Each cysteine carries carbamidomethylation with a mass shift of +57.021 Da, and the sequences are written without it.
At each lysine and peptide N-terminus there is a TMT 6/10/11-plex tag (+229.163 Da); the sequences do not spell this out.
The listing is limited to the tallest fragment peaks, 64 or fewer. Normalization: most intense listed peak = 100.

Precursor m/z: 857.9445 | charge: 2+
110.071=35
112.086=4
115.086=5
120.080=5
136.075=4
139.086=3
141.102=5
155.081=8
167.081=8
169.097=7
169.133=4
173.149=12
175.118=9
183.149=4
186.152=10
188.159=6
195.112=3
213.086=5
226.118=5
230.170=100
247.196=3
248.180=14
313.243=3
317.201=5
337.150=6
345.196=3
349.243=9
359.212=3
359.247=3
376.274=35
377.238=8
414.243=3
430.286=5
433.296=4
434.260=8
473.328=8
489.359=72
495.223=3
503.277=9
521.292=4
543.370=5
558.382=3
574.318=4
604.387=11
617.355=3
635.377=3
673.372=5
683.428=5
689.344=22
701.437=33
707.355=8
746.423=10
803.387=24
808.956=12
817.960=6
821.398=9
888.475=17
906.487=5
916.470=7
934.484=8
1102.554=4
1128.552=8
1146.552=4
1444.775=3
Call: SLEEDLET[+79.9663]LK
Confidence: high
PTMs: phosphorylation on T8
Chemical formula: C66[13C]8H126N13[15N]2O28P
Share of listed intensity explained: 45%
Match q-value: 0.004
Protein match: Nestin (NES, P48681)
Residues: 578-587
Fragment annotation:
230.170  cleaved tag
489.359  y2
376.274  y1
701.437  y4-H3PO4
803.387  b5
808.956  precursor-H3PO4++
1128.552  b8-H3PO4
916.470  b6
430.286  b2
317.201  b1
359.247  y1-NH3

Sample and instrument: Derived from Homo sapiens. Sample details: strain: HuCCT1; material: biliary tract cancer cells; extract: IMAC phosphopeptide enrichment. Cleaved with trypsin. The measurements were made on Q Exactive.